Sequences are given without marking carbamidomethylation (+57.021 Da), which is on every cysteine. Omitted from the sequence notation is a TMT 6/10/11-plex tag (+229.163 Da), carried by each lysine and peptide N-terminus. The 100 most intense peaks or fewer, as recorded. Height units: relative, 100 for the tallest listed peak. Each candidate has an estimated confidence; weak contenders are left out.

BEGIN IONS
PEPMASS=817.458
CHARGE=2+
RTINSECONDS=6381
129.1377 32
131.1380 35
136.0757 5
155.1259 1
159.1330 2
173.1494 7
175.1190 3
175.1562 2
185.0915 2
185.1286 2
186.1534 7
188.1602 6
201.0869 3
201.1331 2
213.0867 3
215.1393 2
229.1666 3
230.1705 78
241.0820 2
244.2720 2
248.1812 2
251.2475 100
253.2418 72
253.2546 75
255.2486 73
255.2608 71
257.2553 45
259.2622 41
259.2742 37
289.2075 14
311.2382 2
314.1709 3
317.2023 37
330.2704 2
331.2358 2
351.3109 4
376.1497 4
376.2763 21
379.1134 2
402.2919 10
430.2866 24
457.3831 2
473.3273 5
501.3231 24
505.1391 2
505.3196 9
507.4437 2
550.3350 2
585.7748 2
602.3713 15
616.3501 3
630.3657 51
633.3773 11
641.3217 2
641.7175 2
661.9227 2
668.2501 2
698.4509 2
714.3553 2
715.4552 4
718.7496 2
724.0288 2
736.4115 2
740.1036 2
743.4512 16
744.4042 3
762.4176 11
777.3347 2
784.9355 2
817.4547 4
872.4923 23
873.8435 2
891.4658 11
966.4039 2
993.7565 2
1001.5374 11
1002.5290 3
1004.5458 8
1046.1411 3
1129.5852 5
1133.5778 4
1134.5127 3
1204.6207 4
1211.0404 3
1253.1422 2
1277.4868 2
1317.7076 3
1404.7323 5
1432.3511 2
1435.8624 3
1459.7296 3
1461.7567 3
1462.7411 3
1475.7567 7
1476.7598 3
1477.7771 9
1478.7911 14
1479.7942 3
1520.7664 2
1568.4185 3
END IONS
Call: SLAEIEEQEK [99%]
PTMs: only the fixed ones | Intensity explained: 41% | Organism: Mytilus galloprovincialis | Neutral mass: 1632.901 Da | Specificity: one end was not made by the enzyme
Peak labels: 230.1705 is tag ion | 630.3657 is b4 | 317.2023 is b1 | 131.1380 is reporter | 129.1377 is reporter | 430.2866 is b2 | 501.3231 is b3 | 872.4923 is b6 | 376.2763 is y1 | 743.4512 is b5 | 602.3713 is a4 | 289.2075 is a1 | 762.4176 is y4 | 891.4658 is y5 | 633.3773 is y3 | 1001.5374 is b7 | 402.2919 is a2 | 505.3196 is y2 | 1004.5458 is y6 | 1129.5852 is b8 | 473.3273 is a3 | 817.4547 is parent^2+ | 1204.6207 is y8 | 715.4552 is a5 | 1133.5778 is y7 | 744.4042 is y4-H2O | 314.1709 is int LAE | 616.3501 is y3-NH3 | 1317.7076 is y9

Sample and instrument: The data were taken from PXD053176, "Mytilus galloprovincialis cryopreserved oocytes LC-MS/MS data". Sample species: Mytilus galloprovincialis. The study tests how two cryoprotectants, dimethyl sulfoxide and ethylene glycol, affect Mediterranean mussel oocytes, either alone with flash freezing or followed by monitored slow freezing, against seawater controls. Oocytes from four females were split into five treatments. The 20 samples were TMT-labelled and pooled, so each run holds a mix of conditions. Sample conditions: material: oocytes; multiplexed conditions: seawater control, DMSO 1.5 M, ethylene glycol 1.5 M, each cryoprotectant with flash freezing or monitored slow freezing; fraction: 2. Proteolysis was carried out with trypsin. Which instrument? LTQ Orbitrap Elite.